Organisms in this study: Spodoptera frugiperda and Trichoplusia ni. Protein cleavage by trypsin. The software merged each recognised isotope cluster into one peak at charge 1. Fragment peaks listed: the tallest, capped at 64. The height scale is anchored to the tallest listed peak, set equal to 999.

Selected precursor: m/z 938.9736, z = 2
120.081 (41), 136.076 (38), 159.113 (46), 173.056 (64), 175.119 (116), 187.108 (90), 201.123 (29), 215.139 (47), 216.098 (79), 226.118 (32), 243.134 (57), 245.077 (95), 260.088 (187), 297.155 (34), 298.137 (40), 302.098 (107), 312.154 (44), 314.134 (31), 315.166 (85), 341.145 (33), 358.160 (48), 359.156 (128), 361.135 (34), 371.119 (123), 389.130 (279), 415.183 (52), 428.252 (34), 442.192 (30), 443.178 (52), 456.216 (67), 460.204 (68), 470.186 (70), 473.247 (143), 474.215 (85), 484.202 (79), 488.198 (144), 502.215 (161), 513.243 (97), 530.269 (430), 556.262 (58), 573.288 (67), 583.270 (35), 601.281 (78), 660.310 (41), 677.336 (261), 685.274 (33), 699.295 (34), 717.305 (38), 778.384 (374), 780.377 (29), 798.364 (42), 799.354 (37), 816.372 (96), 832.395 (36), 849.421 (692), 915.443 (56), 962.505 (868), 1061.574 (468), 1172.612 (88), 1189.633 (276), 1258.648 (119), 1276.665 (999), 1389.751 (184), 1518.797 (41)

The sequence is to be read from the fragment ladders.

The precursor ion (m/z 938.9736, charge 2+) has a neutral mass of 1875.933 Da.

For the y series, read from the C-terminus and start from water plus a proton (19.018):
y1 175.119: +156.101 = R
y? 473.247: +298.128 = an open gap
y? 530.269: +57.022 = G
y? 677.336: +147.067 = F
y? 778.384: +101.048 = T
y? 849.421: +71.037 = A
y? 962.505: +113.084 = L/I
y? 1061.574: +99.069 = V
y? 1189.633: +128.059 = Q
y? 1276.665: +87.032 = S
y? 1389.751: +113.086 = L/I
y? 1518.797: +129.046 = E
From: last y ion; to: whole peptide (MH+); difference: 358.14 = an open gap

b series, N-terminal residue first, counted from a proton (1.007):
b2 187.108: +186.101 = possibly S + V
b4 359.156: +172.048 = possibly D + G
b5 488.198: +129.042 = E
b6 601.281: +113.083 = L/I
b8 816.372: +215.091 = possibly N + T, or Q + S
b9 915.443: +99.071 = V

Sequence with mass gaps: <gap 186.101><gap 172.048>ELSQVLATFG<gap 298.128>R. Leu and Ile weigh the same, so both are written L.

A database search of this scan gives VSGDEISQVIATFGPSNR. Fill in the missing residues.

- VS: calculated 186.100, observed 186.101
- GD: calculated 172.048, observed 172.048
- PSN: calculated 298.128, observed 298.128
Total: 1875.933 Da calculated, 1875.933 Da from the precursor.

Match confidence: secure
Fragment annotation: 1276.665 y(12), 962.505 y(9), 849.421 y(8), 1061.574 y(10), 530.269 y(5), 778.384 y(7), 389.130 internal-SGDE, 1189.633 y(11), 677.336 y(6), 260.088 internal-SGD, 1389.751 y(13), 488.198 b(5), 473.247 y(4), 359.156 b(4), 1258.648 y(12)-H2O, 175.119 y(1), 302.098 internal-GDE, 513.243 y(5)-NH3, 816.372 b(8), 245.077 internal-DE, 187.108 b(2), 1172.612 y(11)-NH3, 315.166 internal-SQV, 216.098 internal-SQ, 601.281 b(6), 470.186 b(5)-H2O, 460.204 a(5), 456.216 y(4)-NH3, 573.288 a(6), 173.056 internal-GD, 243.134 internal-EI, 915.443 b(9), 415.183 internal-GDEI, 358.160 internal-DEI, 215.139 internal-EI-CO, 159.113 a(2), 798.364 b(8)-H2O, 660.310 y(6)-NH3, 120.081 Imm-F, 1518.797 y(14), 799.354 b(8)-NH3, 832.395 y(8)-NH3, 583.270 b(6)-H2O, 428.252 internal-ISQV, 297.155 internal-SQV-H2O, 341.145 b(4)-H2O, 226.118 b(3)-H2O, 201.123 internal-IS